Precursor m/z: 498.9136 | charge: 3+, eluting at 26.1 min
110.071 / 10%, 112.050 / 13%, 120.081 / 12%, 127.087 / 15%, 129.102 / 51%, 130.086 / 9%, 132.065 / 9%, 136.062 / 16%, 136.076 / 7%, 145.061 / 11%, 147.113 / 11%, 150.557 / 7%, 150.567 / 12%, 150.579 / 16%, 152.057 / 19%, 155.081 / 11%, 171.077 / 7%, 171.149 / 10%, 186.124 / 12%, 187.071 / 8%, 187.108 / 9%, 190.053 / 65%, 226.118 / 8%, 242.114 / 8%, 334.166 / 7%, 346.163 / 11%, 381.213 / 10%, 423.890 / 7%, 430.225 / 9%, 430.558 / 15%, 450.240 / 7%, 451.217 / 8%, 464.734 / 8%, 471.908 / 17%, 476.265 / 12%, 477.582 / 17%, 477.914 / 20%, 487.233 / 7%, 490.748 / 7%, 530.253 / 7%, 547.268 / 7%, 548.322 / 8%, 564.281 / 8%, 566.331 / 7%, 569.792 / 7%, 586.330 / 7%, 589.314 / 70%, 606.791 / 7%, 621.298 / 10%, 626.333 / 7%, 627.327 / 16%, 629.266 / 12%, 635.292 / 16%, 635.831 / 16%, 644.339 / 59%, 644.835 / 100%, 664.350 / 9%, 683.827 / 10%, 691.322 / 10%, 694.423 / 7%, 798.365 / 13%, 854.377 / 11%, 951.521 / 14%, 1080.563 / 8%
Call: (ac)-M(ox)QPEGAEKGKSFK, 99%
PTMs: acetylation on the N-terminus and oxidation on M1
Mass error: +0.4 ppm
Intensity explained: 53%
Cleavages seen: 8 of 12
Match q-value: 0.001
Organism: Homo sapiens
Measured neutral mass: 1493.719 Da
Order taken from the database: G5-E7, G9-K10, S11-F12
Annotation:
* 644.835 = y12-NH3^2+
* 589.314 = y11^2+
* 190.053 = b1
* 644.339 = y12-H2O^2+
* 129.102 = y1-H2O
* 477.914 = precursor-CH4SO^3+ M+1
* 477.582 = precursor-CH4SO^3+
* 951.521 = y9
* 120.081 = immonium F
* 476.265 = y9^2+
* 186.124 = int(KG)
* 147.113 = y1
* 381.213 = y3
* 130.086 = y1-NH3
* 226.118 = int(QP)
* 1080.563 = y10
* 548.322 = y5-H2O
* 187.071 = int(EG)
* 694.423 = y6
* 566.331 = y5

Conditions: The sample under study is from Homo sapiens. Experimental condition: extract: HLA-I bound peptides (immunoprecipitation). The samples were not digested with a protease. Fragmentation by HCD; spectra measured on Orbitrap Fusion Lumos.